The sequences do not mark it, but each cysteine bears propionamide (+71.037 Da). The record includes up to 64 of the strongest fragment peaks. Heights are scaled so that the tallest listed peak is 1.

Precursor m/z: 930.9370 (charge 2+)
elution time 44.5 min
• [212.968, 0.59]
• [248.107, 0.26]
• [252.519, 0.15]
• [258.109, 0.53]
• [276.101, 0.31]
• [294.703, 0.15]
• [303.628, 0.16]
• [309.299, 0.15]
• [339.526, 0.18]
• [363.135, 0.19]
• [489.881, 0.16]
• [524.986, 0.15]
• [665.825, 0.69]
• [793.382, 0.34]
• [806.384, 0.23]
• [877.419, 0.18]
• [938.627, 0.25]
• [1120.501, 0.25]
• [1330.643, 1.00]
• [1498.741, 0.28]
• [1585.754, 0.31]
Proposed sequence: TCSPAPLNEASTDLENK (confidence 0.90)
PTMs: only the fixed ones | Calculated monoisotopic mass: 1859.8571 Da | Share of listed intensity explained: 62% | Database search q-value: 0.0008 | From protein: E3 ubiquitin/ISG15 ligase TRIM25 (TRIM25, A6QLA8) | Protein positions: 186-202 | Taxon: Bos taurus | Order not fixed by the main ion series: T1-C2, P4-A5, P6-L7, N8-E9, S11-K17
Explained peaks: y12 = 1330.643; y12++ = 665.825; y15++ = 793.382; b2 = 276.101; y15 = 1585.754; y14 = 1498.741; a2 = 248.107; y10 = 1120.501; y7 = 806.384; b3 = 363.135; y8 = 877.419

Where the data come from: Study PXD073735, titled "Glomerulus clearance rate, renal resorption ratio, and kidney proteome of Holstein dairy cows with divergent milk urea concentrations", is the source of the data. The sample under study is from Bos taurus. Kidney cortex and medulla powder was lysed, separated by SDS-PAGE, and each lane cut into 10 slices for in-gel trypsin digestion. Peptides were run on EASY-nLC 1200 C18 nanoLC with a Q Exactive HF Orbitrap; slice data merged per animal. Experimental condition: strain: German Holstein; material: kidney cortex and medulla; medium: total mixed ration, 15% crude protein. Protein digestion was performed with trypsin. The mass spectrometer used for acquisition was Q Exactive HF.